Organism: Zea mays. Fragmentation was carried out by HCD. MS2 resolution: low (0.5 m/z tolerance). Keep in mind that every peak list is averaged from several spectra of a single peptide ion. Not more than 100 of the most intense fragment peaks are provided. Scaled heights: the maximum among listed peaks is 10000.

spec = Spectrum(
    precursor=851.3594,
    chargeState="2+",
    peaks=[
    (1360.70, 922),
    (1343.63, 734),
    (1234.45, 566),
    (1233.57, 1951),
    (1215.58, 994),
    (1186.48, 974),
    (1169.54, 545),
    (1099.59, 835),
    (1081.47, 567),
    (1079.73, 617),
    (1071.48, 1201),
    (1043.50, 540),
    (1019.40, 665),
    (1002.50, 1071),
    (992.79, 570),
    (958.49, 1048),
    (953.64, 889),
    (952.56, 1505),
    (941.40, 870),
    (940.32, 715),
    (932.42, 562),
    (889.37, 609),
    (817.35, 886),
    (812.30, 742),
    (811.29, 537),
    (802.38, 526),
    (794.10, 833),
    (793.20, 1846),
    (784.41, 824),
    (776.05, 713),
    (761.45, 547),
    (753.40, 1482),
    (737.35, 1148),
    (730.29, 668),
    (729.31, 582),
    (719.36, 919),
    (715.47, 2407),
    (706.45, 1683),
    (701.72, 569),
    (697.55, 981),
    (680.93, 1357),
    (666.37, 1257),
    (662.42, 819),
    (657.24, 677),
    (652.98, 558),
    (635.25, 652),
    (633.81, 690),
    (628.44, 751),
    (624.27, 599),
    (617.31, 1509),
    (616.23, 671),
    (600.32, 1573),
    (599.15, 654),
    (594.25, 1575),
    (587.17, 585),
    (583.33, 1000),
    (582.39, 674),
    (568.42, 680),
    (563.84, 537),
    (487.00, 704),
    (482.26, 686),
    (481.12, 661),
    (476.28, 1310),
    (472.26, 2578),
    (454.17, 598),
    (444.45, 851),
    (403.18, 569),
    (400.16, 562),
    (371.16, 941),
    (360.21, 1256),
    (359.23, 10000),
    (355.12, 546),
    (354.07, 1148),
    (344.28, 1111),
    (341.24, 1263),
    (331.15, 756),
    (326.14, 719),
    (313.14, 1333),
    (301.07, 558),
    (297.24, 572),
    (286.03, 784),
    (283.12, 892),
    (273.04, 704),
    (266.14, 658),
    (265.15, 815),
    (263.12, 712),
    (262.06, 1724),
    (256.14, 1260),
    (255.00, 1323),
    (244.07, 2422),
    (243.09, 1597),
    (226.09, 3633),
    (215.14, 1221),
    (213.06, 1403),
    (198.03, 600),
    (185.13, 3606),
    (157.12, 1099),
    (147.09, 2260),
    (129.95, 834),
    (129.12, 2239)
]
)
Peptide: SS(+79.97)SSSSFTNHQLPDK
Certainty: uncertain, 40%
Lower-ranked matches: SSS(+79.97)SSSFTNHQLPDK, outside chance, 35%; S(+79.97)SSSSSFTNHQLPDK, outside chance, 15%
Ion assignments for the leading candidate: 129.12 is y1-H2O | 147.09 is y1 | 157.12 is b2-H3PO4 | 244.07 is b3-H3PO4 or y2-H2O | 255.00 is b2 | 262.06 is y2 | 331.15 is b4-H3PO4 | 341.24 is y3-H2O | 359.23 is y3 | 360.21 is y3 M+1 | 454.17 is y4-H2O | 472.26 is y4 | 582.39 is y5-H2O | 583.33 is y5-NH3 | 600.32 is y5 | 680.93 is y12(2+) | 719.36 is y6-H2O | 729.31 is b14-H3PO4(2+) | 737.35 is y6 | 952.56 is y8 | 953.64 is y8 M+1 | 1081.47 is y9-H2O | 1099.59 is y9 | 1169.54 is y10-NH3 | 1186.48 is y10 | 1360.70 is y12